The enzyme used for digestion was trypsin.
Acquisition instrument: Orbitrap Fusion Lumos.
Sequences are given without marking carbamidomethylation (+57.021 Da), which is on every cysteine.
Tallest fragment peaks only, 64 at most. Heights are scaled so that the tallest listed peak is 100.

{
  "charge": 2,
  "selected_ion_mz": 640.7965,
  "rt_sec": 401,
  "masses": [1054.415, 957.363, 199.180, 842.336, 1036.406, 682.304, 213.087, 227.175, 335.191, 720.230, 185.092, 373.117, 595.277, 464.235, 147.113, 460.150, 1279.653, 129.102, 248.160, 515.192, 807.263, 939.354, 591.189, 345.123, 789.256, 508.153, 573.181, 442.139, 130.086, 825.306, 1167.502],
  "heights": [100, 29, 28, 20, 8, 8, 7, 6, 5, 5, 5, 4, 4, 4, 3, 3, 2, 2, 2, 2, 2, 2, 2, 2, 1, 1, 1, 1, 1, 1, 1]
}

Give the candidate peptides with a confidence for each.
IIPDCSMESTK, probability 0.99

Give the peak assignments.
y1: 147.113
y2: 248.160
y3: 335.191
y4: 464.235
y5: 595.277
y6: 682.304
y7: 842.336
y8: 957.363
y9: 1054.415
y10: 1167.502
b2: 227.175
y1-H2O: 129.102
y1-NH3: 130.086
y7-NH3: 825.306
y8-H2O: 939.354
y9-H2O: 1036.406
a2: 199.180
int. PD-CO: 185.092
int. PD: 213.087
int. PDC: 373.117
int. PDCS: 460.150
int. CSME: 508.153
int. PDCSM: 591.189
int. PDCSME: 720.230

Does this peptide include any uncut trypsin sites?
Missed cleavages: none.

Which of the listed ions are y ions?
y1, y2, y3, y4, y5, y6, y7, y8, y9 and y10.

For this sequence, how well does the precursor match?
Calculated m/z 640.7967 implies an error of -0.3 ppm.

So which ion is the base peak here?
The peak at m/z 1054.415 is the ion y9, which here means the last 9 residues (PDCSMESTK), charge 1+.